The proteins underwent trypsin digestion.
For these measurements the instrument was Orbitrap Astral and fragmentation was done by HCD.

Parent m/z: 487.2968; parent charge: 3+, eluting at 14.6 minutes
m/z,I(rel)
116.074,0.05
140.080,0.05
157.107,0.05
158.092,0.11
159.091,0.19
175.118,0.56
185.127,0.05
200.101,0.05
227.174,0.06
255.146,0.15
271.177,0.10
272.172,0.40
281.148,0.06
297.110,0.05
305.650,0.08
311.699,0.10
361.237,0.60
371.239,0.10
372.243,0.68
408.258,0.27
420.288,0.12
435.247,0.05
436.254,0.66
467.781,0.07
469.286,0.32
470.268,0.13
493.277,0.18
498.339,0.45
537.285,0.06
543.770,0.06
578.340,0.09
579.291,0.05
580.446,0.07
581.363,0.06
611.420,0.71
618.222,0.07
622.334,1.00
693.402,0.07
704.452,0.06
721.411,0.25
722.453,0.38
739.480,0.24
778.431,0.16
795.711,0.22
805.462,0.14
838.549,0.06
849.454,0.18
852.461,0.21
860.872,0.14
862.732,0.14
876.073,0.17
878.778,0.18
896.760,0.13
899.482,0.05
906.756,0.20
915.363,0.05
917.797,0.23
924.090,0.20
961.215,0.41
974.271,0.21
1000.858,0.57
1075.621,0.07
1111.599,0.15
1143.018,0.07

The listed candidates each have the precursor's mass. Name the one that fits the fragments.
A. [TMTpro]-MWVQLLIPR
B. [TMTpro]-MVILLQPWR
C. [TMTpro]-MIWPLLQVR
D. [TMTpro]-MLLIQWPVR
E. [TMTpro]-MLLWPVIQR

[TMTpro]-MWVQLLIPR, candidate A. Series b and y, matched ions: 10 for A, 2 for B, 2 for C, 3 for D and 2 for E.

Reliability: 99%
Matched peaks: 175.118 = y_1 | 272.172 = y_2 | 498.339 = y_4 | 611.420 = y_5 | 739.480 = y_6 | 838.549 = y_7 | 436.254 = b_1 | 622.334 = b_2 | 849.454 = b_4 | 1075.621 = b_6 | 157.107 = y_1-H2O | 158.092 = y_1-NH3 | 255.146 = y_2-NH3 | 722.453 = y_6-NH3 | 408.258 = a_1 | 693.402 = a_3 | 227.174 = int(LL) | 159.091 = imm W